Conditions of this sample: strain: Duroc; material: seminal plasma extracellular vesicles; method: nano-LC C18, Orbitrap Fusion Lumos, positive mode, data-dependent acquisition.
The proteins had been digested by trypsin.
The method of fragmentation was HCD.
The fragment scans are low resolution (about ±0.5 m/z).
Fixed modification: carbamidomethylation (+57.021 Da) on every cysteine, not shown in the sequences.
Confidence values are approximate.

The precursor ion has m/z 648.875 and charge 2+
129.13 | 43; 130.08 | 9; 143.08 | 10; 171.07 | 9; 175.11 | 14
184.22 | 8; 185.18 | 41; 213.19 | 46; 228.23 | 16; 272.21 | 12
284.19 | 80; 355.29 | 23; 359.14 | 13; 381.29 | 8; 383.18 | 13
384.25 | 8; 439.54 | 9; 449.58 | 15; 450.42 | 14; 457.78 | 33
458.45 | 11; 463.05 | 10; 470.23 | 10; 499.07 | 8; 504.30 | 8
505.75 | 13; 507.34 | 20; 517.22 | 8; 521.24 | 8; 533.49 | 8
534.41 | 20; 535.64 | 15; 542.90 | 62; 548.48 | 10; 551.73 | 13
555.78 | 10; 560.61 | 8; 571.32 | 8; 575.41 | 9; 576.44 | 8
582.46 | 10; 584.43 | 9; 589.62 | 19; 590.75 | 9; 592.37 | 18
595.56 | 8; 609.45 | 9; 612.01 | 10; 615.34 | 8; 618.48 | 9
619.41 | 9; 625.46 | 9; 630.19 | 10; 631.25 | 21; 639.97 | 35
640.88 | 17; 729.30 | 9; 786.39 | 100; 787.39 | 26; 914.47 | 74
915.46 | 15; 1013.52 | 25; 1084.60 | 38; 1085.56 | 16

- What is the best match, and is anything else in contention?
  LVAVKGNQQSPR (99%)

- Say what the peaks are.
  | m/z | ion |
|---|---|
| 786.39 | y7 |
| 284.19 | b3 |
| 914.47 | y8 |
| 542.90 | y10^2+ |
| 213.19 | b2 |
| 185.18 | a2 |
| 1084.60 | y10 |
| 639.97 | p-H2O^2+ |
| 457.78 | y8^2+ |
| 787.39 | y7 isotope |
| 1013.52 | y9 |
| 355.29 | a4 |
| 507.34 | y9^2+ |
| 592.37 | y11^2+ |
| 1085.56 | y10 isotope |
| 915.46 | y8 isotope |
| 175.11 | y1 |
| 383.18 | b4 |
| 359.14 | y3 |
| 272.21 | y2 |
| 470.23 | y4-NH3 |
| 729.30 | y6 |
| 615.34 | y5 |

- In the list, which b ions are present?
  b2, b3 and b4.